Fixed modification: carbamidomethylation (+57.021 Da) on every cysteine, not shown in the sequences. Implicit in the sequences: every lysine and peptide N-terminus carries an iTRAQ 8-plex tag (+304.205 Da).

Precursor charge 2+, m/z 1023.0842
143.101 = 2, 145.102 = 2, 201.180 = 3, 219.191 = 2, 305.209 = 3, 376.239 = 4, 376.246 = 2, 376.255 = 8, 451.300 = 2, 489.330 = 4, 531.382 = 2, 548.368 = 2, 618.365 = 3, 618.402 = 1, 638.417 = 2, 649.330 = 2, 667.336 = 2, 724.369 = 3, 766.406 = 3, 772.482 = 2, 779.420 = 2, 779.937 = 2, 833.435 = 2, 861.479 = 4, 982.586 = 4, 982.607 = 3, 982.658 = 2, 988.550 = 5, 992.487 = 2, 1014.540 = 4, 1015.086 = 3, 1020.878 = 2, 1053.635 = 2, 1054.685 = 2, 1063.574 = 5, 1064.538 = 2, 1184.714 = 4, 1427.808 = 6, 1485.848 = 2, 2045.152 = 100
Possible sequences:
- ALENEMAPILVVATNR (90%)
Modifications: only the fixed ones; Calculated mass: 2044.1294 Da; Error: +12.0 ppm; Intensity explained: 15%; Bond coverage: 8 of 15; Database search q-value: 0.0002; Stretches of unproven order: N4-E5, P8-I9, L10-V11, V12-R16
Peak identities: 305.21: whole tag; 376.25: b1; 489.33: b2; 618.37: b3; 772.48: y7; 861.48: b5; 982.61: y9; 992.49: b6; 1014.54: parent-NH3(2+); 1053.64: y10; 1485.85: b11

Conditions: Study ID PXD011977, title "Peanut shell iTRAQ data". The biological source of the sample is Arachis hypogaea. Experimental condition: run type: fraction series; material: shell; extract: high-pH reversed-phase peptide fraction; itraq channels: mixed treatment conditions. Digestion: trypsin. Source instrument: TripleTOF 5600.